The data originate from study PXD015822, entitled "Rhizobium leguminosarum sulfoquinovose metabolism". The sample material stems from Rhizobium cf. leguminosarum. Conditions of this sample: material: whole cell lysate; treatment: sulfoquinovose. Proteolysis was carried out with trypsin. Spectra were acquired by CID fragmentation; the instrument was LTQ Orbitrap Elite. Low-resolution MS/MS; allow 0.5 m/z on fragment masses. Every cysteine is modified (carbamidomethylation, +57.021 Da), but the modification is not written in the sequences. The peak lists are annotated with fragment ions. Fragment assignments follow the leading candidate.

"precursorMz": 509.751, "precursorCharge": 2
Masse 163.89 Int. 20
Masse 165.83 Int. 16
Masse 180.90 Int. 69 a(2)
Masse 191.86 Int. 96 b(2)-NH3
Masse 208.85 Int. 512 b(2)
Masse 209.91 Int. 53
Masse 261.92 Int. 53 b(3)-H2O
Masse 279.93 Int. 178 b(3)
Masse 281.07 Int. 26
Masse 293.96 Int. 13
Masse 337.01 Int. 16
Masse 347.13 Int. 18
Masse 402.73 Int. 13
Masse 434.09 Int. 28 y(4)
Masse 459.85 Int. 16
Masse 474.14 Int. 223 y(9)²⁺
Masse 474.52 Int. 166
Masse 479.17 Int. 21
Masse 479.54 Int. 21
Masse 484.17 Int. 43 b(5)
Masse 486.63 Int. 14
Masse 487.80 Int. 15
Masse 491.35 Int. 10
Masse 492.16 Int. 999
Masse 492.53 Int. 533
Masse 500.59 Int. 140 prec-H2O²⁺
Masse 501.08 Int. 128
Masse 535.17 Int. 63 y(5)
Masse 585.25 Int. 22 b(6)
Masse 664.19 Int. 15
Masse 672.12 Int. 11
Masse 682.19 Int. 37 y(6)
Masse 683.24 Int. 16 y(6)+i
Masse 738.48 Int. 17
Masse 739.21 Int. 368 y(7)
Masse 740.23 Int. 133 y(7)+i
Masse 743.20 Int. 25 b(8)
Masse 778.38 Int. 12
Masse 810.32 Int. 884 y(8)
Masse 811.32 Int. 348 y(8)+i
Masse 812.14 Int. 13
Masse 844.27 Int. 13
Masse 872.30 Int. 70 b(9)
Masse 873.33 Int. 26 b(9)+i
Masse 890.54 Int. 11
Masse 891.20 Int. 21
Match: AHAGFTSAEK (firm, 99%)
Formula: C44H67N13O15
Monoisotopic mass: 1017.4880 Da
Explained intensity: 60%
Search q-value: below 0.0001
Neutral mass: 1017.487 Da